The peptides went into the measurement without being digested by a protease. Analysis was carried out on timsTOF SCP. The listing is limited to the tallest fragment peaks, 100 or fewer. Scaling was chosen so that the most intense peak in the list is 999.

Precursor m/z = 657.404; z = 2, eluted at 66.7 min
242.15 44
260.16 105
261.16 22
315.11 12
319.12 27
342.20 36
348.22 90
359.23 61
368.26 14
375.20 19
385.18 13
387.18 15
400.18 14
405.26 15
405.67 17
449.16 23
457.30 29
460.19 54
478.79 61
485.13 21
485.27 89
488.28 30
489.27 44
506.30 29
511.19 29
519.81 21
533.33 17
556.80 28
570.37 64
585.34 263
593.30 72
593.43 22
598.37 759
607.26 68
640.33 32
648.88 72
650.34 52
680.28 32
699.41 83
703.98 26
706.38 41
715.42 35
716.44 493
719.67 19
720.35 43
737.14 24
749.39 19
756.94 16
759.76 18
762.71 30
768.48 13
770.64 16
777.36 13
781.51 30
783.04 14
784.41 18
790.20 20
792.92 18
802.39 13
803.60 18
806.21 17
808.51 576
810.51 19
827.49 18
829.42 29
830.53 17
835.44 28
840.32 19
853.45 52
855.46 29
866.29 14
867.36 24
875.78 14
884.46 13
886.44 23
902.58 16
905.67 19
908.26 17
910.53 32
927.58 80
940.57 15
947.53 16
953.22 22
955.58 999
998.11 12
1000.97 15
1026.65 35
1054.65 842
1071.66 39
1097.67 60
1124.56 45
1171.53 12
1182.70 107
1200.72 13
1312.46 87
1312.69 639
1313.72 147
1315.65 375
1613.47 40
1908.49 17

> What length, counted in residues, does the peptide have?
Length: 11 residues.

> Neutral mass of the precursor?
Subtract 1.00728 from the m/z and multiply the result by 2: 1312.793 Da.

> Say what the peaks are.
y2: 260.16
y3: 359.23
y4: 506.30
y6: 716.44
b5: 598.37
b6²⁺: 348.22
b7: 808.51
b8: 955.58
b9: 1054.65
b10: 1182.70
y2-H2O: 242.15
y3-NH3: 342.20
y4-NH3: 489.27
y6-NH3: 699.41
a5: 570.37
a8: 927.58
a9: 1026.65
prec-NH3²⁺: 648.88
int LF: 261.16
int FVQ: 375.20
int PLFVQ: 585.34

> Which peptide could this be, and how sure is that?
RLNTIPLFVQL [0.99]